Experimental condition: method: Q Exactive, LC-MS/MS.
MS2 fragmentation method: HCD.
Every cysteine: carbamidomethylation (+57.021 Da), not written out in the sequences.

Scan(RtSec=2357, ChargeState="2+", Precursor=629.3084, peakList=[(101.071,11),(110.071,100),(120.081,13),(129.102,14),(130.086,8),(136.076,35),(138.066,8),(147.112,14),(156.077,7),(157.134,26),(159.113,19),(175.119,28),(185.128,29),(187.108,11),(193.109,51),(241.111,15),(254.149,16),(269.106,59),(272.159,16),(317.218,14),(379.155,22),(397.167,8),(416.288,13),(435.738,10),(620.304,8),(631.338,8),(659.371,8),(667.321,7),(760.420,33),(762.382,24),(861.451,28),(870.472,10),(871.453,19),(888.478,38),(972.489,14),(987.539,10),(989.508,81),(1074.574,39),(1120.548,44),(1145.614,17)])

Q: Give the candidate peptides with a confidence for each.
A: HMQVMEEVVR
Posterior probability: 99%
Next best: none close

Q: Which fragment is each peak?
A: 110.071 = imm H, 989.508 = y8, 269.106 = b2, 1120.548 = y9, 861.451 = y7, 175.119 = y1, 762.382 = y6, 379.155 = b3-H2O, 241.111 = a2, 972.489 = y8-NH3, 101.071 = imm Q, 631.338 = y5, 620.304 = p-H2O 2+, 397.167 = b3
Likely also present: IASVQTNEVGLK (2+), giving 147.112 = y1, 185.128 = b2, 272.159 = b3, 317.218 = y3, 416.288 = y4, 659.371 = y6, 760.420 = y7, 888.478 = y8, 1074.574 = y10, 1145.614 = y11